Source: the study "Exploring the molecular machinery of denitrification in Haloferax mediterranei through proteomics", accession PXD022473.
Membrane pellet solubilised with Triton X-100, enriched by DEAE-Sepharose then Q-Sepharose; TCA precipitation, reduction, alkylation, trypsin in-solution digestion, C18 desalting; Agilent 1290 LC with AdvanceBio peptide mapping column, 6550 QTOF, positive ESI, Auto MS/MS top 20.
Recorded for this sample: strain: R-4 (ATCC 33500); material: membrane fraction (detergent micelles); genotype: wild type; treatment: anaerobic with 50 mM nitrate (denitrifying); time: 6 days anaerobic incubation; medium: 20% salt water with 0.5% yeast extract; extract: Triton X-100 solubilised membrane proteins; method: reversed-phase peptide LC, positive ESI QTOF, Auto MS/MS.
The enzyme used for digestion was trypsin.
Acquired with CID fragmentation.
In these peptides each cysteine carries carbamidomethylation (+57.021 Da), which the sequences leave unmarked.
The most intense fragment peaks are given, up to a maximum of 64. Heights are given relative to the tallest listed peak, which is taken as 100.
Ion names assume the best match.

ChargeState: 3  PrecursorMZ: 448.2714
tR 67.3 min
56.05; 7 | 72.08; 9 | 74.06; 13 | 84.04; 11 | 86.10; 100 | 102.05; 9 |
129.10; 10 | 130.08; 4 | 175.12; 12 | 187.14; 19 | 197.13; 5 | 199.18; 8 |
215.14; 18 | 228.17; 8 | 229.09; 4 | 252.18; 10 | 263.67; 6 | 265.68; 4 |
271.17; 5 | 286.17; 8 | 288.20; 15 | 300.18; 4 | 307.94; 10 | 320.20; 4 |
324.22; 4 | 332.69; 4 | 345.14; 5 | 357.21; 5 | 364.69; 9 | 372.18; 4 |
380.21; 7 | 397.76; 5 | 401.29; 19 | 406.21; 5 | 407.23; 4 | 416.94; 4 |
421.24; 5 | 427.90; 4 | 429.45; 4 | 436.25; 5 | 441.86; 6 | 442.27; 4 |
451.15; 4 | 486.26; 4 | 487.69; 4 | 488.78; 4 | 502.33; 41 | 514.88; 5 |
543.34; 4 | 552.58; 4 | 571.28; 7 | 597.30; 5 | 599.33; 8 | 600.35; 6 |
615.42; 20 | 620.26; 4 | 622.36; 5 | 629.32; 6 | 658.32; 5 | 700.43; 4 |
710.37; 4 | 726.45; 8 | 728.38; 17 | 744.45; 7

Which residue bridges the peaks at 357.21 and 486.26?
The separation is 129.05, consistent with glutamate (E) at residue mass 129.04.

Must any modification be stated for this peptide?
None.

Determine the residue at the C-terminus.
R, arginine.

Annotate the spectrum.
imm. V (72.08), imm. T (74.06), imm. E-H2O (84.04), imm. L/I (86.10), imm. E (102.05), y1 (175.12), int IT-CO (187.14), int IT-H2O (197.13), int IT (215.14), b2 (228.17), y2-NH3 (271.17), y2 (288.20), b5²⁺ (300.18), b3 (357.21), b6²⁺ (364.69), int EEI (372.18), y3 (401.29), b7²⁺ (421.24), p-H2O³⁺ (442.27), b4 (486.26), y4 (502.33), y5 (615.42), y10²⁺ (622.36), b6-H2O (710.37), y6-H2O (726.45), b6 (728.38), y6 (744.45)

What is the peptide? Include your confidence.
VKEEIEITLLR
Estimated probability: 99%